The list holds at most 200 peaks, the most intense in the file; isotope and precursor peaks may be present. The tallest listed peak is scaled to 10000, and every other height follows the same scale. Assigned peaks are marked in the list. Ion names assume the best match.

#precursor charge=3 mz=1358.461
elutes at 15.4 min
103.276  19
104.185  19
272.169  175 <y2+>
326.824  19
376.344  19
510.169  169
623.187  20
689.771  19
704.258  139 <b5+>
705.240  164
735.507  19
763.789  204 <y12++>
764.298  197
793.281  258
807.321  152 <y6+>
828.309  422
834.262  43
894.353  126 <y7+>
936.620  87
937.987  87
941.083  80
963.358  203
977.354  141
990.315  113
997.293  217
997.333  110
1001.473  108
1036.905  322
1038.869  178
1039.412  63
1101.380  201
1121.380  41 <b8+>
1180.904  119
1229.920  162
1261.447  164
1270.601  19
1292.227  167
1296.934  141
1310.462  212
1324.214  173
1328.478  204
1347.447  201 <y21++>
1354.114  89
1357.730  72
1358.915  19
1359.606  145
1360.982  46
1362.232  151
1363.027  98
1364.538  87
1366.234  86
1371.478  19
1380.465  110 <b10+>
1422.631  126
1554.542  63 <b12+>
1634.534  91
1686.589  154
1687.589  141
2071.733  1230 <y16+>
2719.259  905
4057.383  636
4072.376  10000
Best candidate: (+57.02)-TPC(+57.02)C(+57.02)QPC(+57.02)C(+57.02)C(+57.02)VSSC(+57.02)C(+57.02)QPC(+57.02)C(+57.02)QPSC(+57.02)C(+57.02)QSSC(+57.02)C(+57.02)QPR
Match confidence: very low

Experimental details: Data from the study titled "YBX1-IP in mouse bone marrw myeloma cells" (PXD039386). Sample source (organism): Mus musculus. Sample conditions: material: bone marrow myeloma cells; treatment: immunoprecipitation with anti-YBX1 antibody; extract: YBX1 immunoprecipitate, in-gel trypsin digest. Peptides were generated by digestion with trypsin. Peptides were fragmented with CID and the spectra were recorded on Q Exactive HF.